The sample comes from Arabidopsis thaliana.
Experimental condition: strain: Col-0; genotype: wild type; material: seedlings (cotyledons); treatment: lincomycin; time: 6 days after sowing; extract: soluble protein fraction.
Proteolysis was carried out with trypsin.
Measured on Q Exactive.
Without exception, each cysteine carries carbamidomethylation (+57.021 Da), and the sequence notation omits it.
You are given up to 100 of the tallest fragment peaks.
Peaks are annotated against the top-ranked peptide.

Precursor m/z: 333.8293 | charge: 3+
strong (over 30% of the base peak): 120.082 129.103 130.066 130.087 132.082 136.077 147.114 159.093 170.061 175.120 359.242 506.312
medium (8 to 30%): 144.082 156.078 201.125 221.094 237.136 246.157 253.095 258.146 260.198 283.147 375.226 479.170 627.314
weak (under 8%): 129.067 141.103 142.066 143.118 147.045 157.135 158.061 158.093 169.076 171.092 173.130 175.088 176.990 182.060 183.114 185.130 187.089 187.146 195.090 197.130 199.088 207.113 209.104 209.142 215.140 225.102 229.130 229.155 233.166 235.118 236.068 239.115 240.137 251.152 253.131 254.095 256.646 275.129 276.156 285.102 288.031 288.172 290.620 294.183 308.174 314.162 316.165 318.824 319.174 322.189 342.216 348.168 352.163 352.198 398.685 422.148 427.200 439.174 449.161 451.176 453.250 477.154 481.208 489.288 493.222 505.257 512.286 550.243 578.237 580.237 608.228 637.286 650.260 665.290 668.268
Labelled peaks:
129.103: y1-H2O
130.087: y1-NH3
147.114: y1
159.093: imm W
256.646: y4++
258.146: y2-H2O
276.156: y2
314.162: y5++
352.163: internal-DHV
375.226: y3
398.685: y6-NH3++
439.174: internal-WDH
481.208: internal-DHVE
512.286: y4
627.314: y5
Interpretation: WWDHVEK
Estimated probability: 0.99
Close rivals: none
Modified residues: none | Theoretical neutral mass: 998.4610 Da | Residues the ladder does not order: none